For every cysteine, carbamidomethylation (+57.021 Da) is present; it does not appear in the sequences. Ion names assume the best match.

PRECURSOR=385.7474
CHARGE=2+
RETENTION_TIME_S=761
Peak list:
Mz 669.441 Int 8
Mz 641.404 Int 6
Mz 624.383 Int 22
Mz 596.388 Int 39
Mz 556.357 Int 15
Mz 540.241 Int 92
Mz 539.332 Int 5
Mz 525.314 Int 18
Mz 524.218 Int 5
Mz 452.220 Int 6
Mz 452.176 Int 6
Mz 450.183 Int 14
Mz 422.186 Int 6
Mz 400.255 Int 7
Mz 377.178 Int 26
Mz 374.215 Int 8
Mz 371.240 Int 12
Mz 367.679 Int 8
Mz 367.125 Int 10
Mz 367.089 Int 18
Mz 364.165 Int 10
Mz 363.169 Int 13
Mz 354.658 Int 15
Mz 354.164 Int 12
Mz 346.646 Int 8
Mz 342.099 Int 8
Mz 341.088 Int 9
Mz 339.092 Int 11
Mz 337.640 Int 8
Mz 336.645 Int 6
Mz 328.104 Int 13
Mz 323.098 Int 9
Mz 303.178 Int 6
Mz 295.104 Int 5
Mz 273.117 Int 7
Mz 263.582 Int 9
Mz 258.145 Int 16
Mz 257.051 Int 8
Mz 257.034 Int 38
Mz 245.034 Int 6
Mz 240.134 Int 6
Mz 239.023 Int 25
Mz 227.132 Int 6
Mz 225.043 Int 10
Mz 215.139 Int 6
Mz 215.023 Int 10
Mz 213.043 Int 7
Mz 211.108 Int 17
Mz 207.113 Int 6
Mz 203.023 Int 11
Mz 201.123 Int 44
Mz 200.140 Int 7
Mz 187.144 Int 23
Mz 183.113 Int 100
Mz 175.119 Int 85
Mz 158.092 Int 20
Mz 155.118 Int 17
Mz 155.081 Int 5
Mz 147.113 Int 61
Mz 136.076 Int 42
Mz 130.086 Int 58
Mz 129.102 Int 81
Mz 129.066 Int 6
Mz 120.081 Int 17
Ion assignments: {"b2-17": 183.113, "y1": 175.119, "y6-18": 624.383, "y1-17": 158.092, "y3": 371.240, "b4": 400.255, "b2": 200.140}
Best hit: KALSPVR, leaning
Measured neutral mass: 769.480 Da

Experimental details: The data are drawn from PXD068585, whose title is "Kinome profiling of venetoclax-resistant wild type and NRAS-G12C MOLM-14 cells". Source organism: Homo sapiens. Conditions of this sample: strain: MOLM-14; material: cells; genotype: NRAS G12C; extract: multiplexed kinase inhibitor bead enrichment. The enzyme used for digestion was trypsin. Data were collected with HCD fragmentation on Q Exactive HF.